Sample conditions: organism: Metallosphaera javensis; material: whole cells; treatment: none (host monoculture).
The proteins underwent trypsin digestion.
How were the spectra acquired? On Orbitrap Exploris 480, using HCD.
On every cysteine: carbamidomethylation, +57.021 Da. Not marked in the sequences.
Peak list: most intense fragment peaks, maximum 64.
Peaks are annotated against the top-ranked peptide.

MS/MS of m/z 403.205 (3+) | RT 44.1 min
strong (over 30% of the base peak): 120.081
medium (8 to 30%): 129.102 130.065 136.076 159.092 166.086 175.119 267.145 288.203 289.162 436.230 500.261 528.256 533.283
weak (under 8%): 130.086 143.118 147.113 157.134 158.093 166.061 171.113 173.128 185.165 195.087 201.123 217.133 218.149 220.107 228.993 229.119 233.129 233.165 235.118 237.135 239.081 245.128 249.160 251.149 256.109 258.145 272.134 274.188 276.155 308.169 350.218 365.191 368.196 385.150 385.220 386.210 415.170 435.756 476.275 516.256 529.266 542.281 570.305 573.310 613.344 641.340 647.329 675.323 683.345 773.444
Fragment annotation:
m/z 175.12: y1
m/z 289.16: y3
m/z 436.23: y4
m/z 533.28: y5
m/z 267.15: y5 2+
m/z 195.09: b2
m/z 308.17: b3
m/z 365.19: b4
m/z 528.26: b5
m/z 675.32: b6
m/z 158.09: y1-NH3
m/z 272.13: y3-NH3
m/z 516.26: y5-NH3
m/z 500.26: a5
m/z 647.33: a6
m/z 143.12: GI-CO internal
m/z 171.11: GI internal
m/z 217.13: FP-CO internal
m/z 245.13: FP internal
m/z 120.08: immonium F
m/z 136.08: immonium Y
Shortlist:
* HGIGYFPFGGR: 99%
Share of listed intensity explained: 60% | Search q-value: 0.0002 | Neutral mass: 1206.593 Da | Order not fixed by the main ion series: H1-G2